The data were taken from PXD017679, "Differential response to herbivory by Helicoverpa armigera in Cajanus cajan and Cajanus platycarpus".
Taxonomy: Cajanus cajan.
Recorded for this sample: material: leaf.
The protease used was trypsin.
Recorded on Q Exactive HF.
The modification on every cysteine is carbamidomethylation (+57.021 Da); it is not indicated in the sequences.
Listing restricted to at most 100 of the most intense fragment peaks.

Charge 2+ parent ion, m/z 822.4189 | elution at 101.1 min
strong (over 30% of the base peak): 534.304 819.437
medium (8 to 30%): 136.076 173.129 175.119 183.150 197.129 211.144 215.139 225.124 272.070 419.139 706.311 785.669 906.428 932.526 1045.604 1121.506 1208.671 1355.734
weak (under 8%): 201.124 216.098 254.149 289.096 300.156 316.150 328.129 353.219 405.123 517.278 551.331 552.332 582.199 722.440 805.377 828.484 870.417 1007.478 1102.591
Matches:
#1 QCFYILGIDPVYR - 99%
Calculated monoisotopic mass: 1642.8177 Da
Error: +3.3 ppm
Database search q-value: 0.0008
Protein match: arginine--tRNA ligase (KK1_015874, A0A151T2W0)
Residues: 610-622
Protein's organism: Cajanus cajan
Precursor neutral mass: 1642.823 Da
Ion assignments: 175.119 -> y1, 534.304 -> y4, 819.437 -> y7, 932.526 -> y8, 1045.604 -> y9, 1208.671 -> y10, 1355.734 -> y11, 289.096 -> b2, 517.278 -> y4-17, 272.070 -> b2-17, 419.139 -> b3-17, 582.199 -> b4-17, 197.129 -> internal-PV, 136.076 -> imm Y